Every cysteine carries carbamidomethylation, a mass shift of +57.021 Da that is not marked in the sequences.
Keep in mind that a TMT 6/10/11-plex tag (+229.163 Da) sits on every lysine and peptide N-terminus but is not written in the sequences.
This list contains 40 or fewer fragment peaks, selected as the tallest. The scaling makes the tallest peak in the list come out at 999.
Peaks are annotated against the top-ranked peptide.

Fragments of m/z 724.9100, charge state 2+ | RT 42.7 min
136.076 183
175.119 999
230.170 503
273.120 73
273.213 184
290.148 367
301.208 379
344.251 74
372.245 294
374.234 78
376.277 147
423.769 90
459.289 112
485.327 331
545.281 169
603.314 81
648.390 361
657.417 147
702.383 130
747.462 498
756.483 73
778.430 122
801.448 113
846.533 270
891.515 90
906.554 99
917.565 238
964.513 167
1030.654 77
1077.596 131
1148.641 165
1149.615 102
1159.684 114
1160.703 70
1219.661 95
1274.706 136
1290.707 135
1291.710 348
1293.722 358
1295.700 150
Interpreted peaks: 136.076 [imm Y], 175.119 [y1], 230.170 [cleaved tag], 273.120 [y2-NH3], 273.213 [a1], 290.148 [y2], 301.208 [b1], 344.251 [a2], 372.245 [b2], 485.327 [b3], 603.314 [y5], 648.390 [b4], 702.383 [y6], 747.462 [b5], 801.448 [y7], 846.533 [b6], 917.565 [b7], 964.513 [y8], 1030.654 [b8], 1077.596 [y9], 1148.641 [y10], 1159.684 [b9], 1274.706 [b10]
Plausible peptides:
- AALYVVAIEDR - very likely, 90%
PTMs: only the fixed ones | Calculated mass: 1447.8238 Da | Precursor mass error: -12.6 ppm | From protein: Protein arginine N-methyltransferase 8 (Prmt8, Q6PAK3) | Organism: Mus musculus | Neutral mass: 1447.805 Da

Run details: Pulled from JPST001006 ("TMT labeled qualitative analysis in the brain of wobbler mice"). Sample species: Mus musculus. Proteins were subjected to digestion with trypsin. What were the spectra measured on? Q Exactive.